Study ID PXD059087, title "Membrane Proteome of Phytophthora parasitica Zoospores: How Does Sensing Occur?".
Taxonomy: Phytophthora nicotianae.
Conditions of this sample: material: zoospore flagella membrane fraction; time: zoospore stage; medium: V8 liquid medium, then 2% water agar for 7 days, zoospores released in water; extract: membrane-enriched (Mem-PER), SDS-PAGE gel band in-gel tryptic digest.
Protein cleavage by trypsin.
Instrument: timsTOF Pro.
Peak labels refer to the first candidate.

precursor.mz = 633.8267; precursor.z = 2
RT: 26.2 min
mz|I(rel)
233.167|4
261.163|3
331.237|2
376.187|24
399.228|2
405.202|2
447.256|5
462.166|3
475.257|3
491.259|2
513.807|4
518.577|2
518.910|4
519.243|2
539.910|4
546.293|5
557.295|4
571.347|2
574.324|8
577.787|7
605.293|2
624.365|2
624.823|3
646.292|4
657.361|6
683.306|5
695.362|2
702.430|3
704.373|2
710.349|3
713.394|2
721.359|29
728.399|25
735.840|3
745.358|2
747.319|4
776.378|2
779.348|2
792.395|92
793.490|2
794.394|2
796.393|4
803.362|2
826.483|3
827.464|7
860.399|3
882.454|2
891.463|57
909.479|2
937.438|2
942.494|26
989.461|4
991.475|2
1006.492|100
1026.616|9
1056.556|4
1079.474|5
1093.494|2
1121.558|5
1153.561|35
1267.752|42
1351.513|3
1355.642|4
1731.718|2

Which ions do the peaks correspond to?
y9 1006.492 | y7 792.395 | y8 891.463 | y10 1153.561 | y6 721.359 | y9-CH4SO 942.494 | y7-CH4SO 728.399 | b3 376.187 | y5 574.324 | y8-CH4SO 827.464 | y6-CH4SO 657.361 | b5 546.293 | a2 233.167 | y5-NH3 557.295 | y9-NH3 989.461 | b2 261.163 | b4 475.257 | internal AM(ox)QD 462.166 | precursor-H2O^2 624.823 | y3 331.237

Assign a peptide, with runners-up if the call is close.
#1 LFDVAM(ox)QDAIK (prob. 99%)

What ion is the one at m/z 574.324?
That's y5 at m/z 574.324, in other words the last 5 residues (QDAIK), charge 1+.

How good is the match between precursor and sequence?
The theoretical value, m/z 633.8236, yields a relative error of +4.9 ppm.